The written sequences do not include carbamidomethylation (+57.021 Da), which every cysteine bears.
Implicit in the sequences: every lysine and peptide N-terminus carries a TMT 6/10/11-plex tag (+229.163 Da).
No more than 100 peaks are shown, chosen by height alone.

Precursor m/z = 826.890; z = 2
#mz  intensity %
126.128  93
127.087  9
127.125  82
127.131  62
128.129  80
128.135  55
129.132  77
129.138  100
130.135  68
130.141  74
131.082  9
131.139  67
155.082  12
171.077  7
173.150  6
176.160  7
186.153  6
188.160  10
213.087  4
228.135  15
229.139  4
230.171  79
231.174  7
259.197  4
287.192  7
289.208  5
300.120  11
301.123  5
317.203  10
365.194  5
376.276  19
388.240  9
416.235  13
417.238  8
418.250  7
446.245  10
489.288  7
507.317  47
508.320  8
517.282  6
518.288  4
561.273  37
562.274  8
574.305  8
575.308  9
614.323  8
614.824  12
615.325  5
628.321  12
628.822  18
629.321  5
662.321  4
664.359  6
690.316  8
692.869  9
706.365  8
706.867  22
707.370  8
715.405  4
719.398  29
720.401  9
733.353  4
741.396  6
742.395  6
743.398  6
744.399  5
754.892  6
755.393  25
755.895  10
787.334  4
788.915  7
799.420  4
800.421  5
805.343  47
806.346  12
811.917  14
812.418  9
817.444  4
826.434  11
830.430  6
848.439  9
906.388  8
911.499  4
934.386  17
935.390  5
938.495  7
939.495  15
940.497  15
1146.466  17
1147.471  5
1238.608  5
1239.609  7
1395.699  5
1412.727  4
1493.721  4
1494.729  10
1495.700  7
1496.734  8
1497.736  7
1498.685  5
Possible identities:
#1 SEDEDEPDMK 99%
Mods: only the fixed ones | Molecular formula: C62[13C]8H111N13[15N]2O28S | Intensity explained: 69% | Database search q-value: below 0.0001 | Protein: Ryanodine receptor 1 (Ryr1, E9PZQ0) | Location: 4864-4873 | Order not shown by the fragments: P7-D8
Annotation:
126.128 → reporter
127.125 → reporter
127.131 → reporter
128.129 → reporter
128.135 → reporter
129.132 → reporter
129.138 → reporter
130.135 → reporter
130.141 → reporter
131.139 → reporter
230.171 → intact tag
231.174 → intact tag M+1
289.208 → a_1
317.203 → b_1
376.276 → y_1
418.250 → a_2
446.245 → b_2
507.317 → y_2
508.320 → y_2 M+1
561.273 → b_3
562.274 → b_3 M+1
662.321 → a_4
690.316 → b_4
719.398 → y_4
720.401 → y_4 M+1
787.334 → b_5-H2O
805.343 → b_5
806.346 → b_5 M+1
830.430 → y_5-H2O
848.439 → y_5
906.388 → a_6
934.386 → b_6
935.390 → b_6 M+1
1146.466 → b_8
1147.471 → b_8 M+1

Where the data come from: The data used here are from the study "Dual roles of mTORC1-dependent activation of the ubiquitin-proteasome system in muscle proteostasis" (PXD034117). Sampled organism(s): Mus musculus. Sample details: material: skeletal muscle. Cleaved with trypsin. Instrument: Q Exactive HF.